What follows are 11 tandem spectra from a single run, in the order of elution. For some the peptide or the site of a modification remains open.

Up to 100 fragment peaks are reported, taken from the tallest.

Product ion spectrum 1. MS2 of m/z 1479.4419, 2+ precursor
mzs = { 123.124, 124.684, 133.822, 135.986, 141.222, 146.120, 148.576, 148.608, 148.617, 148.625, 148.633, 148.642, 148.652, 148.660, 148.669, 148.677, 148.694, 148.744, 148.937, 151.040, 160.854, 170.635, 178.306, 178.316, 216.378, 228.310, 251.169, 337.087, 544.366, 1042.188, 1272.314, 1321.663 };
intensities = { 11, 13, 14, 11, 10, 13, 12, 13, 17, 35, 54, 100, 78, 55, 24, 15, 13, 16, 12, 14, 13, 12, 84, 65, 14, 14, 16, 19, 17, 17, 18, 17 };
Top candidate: unidentified
Neutral mass: 2956.869 Da

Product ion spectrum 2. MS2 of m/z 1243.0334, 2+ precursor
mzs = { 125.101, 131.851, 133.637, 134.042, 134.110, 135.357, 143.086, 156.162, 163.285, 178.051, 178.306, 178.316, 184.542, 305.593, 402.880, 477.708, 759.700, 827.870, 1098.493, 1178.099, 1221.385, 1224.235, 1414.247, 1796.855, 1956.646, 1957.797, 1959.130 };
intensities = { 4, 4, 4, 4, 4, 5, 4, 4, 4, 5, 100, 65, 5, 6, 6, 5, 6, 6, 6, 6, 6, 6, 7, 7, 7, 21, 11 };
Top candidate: not identified
Neutral mass: 2484.052 Da

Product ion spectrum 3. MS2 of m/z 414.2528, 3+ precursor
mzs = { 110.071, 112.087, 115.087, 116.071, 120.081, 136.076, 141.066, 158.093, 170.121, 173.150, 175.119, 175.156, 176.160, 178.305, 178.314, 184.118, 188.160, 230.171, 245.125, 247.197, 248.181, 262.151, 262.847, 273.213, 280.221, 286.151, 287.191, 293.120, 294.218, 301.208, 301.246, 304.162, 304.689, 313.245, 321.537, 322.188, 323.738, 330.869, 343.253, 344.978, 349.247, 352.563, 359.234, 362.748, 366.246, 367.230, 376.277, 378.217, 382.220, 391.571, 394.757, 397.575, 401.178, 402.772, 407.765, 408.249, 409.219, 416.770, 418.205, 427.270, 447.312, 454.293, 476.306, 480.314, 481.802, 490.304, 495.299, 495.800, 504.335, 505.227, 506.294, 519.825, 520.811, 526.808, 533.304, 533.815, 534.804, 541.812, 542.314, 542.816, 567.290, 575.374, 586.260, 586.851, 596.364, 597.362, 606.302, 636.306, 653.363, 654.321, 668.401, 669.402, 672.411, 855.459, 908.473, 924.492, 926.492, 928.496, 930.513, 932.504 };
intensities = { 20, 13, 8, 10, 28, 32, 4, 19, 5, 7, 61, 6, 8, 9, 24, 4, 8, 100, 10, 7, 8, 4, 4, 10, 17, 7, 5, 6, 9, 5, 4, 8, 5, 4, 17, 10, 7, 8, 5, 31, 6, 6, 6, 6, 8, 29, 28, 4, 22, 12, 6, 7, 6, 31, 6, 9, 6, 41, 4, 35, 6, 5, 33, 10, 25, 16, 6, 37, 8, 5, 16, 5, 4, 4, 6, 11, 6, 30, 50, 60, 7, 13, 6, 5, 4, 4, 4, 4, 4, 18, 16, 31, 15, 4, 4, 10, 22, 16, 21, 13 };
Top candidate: (+229.16)-K(+229.16)SGTFSR (probable, 85%)
Modifications: a TMT 6/10/11-plex tag on the N-terminus and a TMT 6/10/11-plex tag on K1 | Elemental formula: C49[13C]8H95N13[15N]2O15 | Cleavages seen: 6 of 6 | Neutral mass: 1239.737 Da
Fragment matches:
* 175.119 = y1
* 262.151 = y2
* 409.219 = y3
* 567.290 = y5
* 654.321 = y6
* 294.218 = b1²⁺
* 366.246 = b3²⁺
* 416.770 = b4²⁺
* 490.304 = b5²⁺
* 533.815 = b6²⁺
* 158.093 = y1-NH3
* 245.125 = y2-NH3
* 636.306 = y6-H2O
* 407.765 = b4-H2O²⁺
* 408.249 = precursor-H2O³⁺
* 112.087 = Imm-R-NH3
* 120.081 = Imm-F
* 230.171 = whole tag

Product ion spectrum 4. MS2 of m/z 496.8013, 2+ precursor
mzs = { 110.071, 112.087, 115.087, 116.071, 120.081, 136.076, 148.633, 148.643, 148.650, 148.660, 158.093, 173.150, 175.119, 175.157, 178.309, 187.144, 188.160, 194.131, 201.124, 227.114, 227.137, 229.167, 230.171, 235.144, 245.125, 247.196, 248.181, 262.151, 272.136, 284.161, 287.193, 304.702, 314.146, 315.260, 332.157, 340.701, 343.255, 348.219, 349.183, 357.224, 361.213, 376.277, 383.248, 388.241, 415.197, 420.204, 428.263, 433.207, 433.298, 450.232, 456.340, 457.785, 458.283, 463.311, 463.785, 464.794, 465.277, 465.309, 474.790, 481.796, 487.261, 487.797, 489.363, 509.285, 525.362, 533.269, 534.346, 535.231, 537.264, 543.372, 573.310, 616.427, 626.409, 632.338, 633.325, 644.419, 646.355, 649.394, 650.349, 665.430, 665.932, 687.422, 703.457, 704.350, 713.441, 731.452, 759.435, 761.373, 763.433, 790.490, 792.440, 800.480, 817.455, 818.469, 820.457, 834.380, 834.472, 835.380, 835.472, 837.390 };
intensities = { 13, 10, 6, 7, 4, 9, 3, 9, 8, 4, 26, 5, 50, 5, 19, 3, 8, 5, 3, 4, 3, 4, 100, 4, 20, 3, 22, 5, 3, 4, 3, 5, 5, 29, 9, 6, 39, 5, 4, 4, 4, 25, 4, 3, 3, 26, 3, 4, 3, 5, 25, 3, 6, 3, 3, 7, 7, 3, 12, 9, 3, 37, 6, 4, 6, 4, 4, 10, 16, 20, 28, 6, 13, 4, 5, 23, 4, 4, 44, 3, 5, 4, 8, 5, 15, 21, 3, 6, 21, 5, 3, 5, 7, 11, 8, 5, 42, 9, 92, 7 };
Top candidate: (+229.16)-LSITSSR (unlikely, 25%); else (+229.16)-LSLTSSR (unlikely, 25%); else (+229.16)-LISTSSR (unlikely, 10%)
Neutral mass: 991.588 Da
Fragment matches under the best match:
* 175.119 = y1
* 262.151 = y2
* 349.183 = y3
* 450.232 = y4
* 650.349 = y6
* 343.255 = b1
* 543.372 = b3
* 644.419 = b4
* 731.452 = b5
* 158.093 = y1-NH3
* 245.125 = y2-NH3
* 332.157 = y3-NH3
* 433.207 = y4-NH3
* 632.338 = y6-H2O
* 633.325 = y6-NH3
* 525.362 = b3-H2O
* 626.409 = b4-H2O
* 713.441 = b5-H2O
* 800.480 = b6-H2O
* 315.260 = a1
* 616.427 = a4
* 703.457 = a5
* 487.797 = precursor-H2O²⁺
* 112.087 = Imm-R-NH3
* 230.171 = whole tag

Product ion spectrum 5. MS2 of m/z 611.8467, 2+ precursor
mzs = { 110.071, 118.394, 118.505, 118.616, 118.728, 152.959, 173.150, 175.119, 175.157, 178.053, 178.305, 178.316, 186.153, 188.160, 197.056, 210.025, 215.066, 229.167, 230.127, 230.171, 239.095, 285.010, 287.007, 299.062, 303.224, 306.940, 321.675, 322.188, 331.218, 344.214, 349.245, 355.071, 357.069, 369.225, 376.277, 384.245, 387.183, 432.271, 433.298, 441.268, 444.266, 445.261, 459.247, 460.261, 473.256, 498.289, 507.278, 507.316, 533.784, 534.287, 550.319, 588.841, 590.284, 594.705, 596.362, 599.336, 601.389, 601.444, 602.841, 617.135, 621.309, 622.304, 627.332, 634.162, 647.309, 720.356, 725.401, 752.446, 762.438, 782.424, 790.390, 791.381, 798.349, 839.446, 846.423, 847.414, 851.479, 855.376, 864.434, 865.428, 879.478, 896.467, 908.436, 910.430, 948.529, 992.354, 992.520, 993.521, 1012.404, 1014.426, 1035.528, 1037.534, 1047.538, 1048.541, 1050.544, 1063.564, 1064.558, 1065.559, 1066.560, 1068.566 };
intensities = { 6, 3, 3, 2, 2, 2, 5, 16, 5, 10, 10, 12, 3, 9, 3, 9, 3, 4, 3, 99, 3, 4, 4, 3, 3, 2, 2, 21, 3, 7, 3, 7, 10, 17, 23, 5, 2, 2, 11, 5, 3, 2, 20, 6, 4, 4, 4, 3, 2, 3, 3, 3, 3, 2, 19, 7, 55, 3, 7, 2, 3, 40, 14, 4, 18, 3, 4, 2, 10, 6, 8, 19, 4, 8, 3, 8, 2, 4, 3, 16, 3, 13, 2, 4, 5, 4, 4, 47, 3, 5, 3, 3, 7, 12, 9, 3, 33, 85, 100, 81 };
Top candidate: (+229.16)-PGGGEYGK(+229.16) (probable, 90%)
Modifications: a TMT 6/10/11-plex tag on the N-terminus and a TMT 6/10/11-plex tag on K8 | Elemental formula: C49[13C]8H89N11[15N]2O16 | Cleavages seen: 7 of 7 | Neutral mass: 1221.679 Da
Fragment matches:
* 376.277 = y1
* 433.298 = y2
* 596.362 = y3
* 725.401 = y4
* 782.424 = y5
* 839.446 = y6
* 896.467 = y7
* 384.245 = b2
* 441.268 = b3
* 498.289 = b4
* 627.332 = b5
* 790.390 = b6
* 847.414 = b7
* 599.336 = a5
* 602.841 = precursor-H2O²⁺
* 230.171 = whole tag

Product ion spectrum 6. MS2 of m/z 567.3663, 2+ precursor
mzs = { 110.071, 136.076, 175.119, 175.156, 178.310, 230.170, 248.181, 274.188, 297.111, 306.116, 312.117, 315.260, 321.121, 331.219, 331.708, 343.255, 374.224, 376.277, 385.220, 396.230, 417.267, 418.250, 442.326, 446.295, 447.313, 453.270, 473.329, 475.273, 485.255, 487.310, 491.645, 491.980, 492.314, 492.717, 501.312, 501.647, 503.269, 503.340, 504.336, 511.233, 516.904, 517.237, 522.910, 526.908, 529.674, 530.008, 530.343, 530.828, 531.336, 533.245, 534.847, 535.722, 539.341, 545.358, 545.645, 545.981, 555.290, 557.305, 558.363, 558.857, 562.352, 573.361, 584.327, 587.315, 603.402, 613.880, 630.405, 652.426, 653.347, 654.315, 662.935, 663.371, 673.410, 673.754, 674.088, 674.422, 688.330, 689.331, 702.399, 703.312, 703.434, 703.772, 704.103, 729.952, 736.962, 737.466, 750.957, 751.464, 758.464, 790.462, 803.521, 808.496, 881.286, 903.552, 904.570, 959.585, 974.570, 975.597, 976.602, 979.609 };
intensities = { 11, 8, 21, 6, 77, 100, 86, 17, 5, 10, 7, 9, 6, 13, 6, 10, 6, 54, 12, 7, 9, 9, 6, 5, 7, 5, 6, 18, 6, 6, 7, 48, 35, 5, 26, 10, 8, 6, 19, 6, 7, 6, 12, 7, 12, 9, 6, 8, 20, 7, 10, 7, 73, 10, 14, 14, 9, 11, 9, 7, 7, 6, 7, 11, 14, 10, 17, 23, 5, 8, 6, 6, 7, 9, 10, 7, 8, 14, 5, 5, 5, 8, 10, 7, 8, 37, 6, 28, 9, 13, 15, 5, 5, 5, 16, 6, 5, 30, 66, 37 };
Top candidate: unassigned
Neutral mass: 1132.718 Da

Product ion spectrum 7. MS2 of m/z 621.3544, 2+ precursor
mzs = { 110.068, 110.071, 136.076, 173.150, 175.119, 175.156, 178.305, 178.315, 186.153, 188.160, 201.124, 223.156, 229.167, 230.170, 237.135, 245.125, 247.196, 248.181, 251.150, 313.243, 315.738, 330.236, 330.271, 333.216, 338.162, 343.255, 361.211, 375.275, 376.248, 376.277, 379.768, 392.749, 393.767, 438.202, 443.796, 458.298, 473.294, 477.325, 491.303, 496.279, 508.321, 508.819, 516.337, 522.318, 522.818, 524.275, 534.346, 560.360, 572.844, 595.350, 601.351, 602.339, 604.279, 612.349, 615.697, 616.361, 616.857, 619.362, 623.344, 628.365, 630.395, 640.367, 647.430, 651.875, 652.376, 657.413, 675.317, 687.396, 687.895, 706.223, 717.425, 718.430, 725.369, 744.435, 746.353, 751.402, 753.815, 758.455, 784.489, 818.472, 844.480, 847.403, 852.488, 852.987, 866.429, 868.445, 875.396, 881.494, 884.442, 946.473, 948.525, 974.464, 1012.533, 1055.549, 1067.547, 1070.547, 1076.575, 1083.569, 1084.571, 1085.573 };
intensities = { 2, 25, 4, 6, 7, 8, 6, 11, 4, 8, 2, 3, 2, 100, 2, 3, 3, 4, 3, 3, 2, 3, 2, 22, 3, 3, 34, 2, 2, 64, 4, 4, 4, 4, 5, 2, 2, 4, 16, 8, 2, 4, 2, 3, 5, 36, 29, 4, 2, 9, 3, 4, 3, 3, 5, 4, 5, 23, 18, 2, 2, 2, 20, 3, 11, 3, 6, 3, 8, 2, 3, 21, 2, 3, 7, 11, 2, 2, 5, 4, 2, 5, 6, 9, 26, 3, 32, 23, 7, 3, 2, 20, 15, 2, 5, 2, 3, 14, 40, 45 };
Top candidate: unassigned
Neutral mass: 1240.694 Da

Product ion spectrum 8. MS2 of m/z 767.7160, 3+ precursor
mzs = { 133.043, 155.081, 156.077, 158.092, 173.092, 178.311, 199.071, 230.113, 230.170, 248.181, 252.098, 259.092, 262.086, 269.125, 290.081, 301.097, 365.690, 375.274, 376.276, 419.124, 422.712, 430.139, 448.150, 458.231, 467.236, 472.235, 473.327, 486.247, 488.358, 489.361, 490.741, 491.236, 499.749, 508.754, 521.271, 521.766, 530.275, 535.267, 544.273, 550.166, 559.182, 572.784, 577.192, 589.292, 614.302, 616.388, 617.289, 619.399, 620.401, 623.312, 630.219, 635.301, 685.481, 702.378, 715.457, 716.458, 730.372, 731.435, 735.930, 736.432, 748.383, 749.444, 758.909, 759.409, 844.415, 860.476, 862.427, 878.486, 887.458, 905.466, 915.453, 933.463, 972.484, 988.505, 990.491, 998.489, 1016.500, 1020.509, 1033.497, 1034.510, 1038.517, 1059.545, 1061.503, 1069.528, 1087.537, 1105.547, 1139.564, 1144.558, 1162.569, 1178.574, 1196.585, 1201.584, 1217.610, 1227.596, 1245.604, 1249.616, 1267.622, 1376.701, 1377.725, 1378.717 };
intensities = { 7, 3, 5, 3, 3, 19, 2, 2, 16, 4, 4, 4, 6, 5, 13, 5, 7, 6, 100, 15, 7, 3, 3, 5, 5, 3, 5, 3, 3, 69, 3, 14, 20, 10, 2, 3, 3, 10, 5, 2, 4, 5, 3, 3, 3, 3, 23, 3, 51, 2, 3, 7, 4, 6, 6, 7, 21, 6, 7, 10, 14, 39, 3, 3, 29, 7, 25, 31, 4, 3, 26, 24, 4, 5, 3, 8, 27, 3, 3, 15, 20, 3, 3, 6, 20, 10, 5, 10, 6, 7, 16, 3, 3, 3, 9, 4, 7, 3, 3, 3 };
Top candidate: unidentified
Neutral mass: 2300.126 Da

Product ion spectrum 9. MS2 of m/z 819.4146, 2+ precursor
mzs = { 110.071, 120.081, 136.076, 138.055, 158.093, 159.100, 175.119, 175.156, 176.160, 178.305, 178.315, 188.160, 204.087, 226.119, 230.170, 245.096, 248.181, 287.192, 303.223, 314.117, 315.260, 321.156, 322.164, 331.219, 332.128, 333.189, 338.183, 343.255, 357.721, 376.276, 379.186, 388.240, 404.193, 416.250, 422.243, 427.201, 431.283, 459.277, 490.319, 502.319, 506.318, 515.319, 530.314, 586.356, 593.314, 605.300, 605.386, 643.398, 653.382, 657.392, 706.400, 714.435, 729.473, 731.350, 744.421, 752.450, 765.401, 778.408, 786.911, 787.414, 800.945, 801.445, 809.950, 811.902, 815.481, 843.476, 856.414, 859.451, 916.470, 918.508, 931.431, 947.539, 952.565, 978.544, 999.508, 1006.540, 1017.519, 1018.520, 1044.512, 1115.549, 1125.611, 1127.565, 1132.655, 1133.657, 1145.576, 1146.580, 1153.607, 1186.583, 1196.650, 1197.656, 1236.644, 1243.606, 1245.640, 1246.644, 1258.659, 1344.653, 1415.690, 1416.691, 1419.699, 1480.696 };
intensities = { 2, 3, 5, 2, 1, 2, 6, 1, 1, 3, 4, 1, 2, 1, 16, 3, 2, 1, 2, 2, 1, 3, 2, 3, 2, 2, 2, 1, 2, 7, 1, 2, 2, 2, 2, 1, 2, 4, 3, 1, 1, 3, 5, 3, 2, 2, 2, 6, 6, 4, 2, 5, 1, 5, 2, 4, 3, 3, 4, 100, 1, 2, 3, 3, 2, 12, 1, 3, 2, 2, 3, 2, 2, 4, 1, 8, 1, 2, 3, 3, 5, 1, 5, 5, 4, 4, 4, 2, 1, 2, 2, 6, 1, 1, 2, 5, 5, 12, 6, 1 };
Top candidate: not identified
Neutral mass: 1636.815 Da

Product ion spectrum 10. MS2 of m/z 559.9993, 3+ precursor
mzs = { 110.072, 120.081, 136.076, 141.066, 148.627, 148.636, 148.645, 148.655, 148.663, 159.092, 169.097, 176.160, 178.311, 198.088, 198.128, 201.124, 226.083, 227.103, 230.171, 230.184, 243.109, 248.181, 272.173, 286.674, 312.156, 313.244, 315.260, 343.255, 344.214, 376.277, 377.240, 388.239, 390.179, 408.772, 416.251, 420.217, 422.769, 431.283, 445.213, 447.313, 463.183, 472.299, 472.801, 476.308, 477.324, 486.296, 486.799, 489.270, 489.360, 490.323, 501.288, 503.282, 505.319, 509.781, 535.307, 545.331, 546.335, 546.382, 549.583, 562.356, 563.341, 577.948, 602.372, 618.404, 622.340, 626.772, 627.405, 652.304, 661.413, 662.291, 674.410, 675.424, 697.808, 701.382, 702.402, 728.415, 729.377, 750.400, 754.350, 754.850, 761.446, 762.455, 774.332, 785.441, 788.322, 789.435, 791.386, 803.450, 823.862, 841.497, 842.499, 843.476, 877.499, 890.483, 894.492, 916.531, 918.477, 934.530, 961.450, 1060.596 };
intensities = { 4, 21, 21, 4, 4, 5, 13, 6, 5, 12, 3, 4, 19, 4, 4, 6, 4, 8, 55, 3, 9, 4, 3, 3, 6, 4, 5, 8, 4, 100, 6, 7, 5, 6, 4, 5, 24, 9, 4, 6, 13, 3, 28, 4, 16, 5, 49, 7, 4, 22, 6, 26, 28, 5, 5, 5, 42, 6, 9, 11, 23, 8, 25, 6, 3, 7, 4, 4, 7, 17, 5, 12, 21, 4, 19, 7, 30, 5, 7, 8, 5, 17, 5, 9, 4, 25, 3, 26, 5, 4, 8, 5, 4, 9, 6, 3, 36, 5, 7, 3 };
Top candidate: (+229.16)-FLPDTISGLEK(+229.16) (confident, 99%)
Modifications: a TMT 6/10/11-plex tag on the N-terminus and a TMT 6/10/11-plex tag on K11 | Elemental formula: C72[13C]8H130N14[15N]2O22 | Cleavages seen: 9 of 10 | Neutral mass: 1676.976 Da
Fragment matches:
* 376.277 = y1
* 505.319 = y2
* 618.404 = y3
* 675.424 = y4
* 762.455 = y5
* 377.240 = b1
* 490.323 = b2
* 702.402 = b4
* 803.450 = b5
* 916.531 = b6
* 1060.596 = b8
* 785.441 = b5-H2O
* 674.410 = a4
* 120.081 = Imm-F
* 230.171 = whole tag

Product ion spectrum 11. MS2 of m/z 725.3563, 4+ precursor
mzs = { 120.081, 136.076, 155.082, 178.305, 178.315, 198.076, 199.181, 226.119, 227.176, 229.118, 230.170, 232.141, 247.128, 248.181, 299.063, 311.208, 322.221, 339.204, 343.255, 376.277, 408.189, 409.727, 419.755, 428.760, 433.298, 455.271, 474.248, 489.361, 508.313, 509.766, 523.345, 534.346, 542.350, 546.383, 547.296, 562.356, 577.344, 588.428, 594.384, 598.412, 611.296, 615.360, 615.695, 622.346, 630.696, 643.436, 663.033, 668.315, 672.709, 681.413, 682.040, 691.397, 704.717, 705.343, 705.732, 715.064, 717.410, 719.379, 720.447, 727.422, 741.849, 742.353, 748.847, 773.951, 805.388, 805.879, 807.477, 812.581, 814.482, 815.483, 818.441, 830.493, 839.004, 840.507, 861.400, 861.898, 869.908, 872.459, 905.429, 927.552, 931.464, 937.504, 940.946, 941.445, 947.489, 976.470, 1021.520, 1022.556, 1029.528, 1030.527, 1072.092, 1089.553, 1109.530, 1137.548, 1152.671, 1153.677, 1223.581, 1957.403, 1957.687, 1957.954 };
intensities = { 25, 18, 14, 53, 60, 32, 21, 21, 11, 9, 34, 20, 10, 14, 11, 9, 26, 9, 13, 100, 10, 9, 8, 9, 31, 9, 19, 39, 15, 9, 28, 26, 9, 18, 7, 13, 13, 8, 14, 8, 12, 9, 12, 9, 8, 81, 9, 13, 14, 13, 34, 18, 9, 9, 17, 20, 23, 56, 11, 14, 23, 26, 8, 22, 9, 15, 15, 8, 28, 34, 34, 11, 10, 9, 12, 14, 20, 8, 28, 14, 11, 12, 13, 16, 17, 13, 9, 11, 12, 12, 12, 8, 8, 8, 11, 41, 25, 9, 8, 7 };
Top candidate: not identified
Neutral mass: 2897.396 Da

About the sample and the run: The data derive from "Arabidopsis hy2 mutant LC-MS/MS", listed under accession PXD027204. The origin of the sample is Arabidopsis thaliana. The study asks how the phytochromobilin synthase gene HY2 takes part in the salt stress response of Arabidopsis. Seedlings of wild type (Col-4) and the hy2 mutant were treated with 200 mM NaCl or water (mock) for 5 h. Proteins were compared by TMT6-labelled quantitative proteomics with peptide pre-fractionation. Sample conditions: strain: Col-4; material: seedlings; genotype: wild type; medium: half-strength Murashige and Skoog, 1% sucrose, agar; fraction: 5. The enzyme used for digestion was trypsin. Fragment spectra were generated by HCD and measured on Orbitrap Fusion Lumos.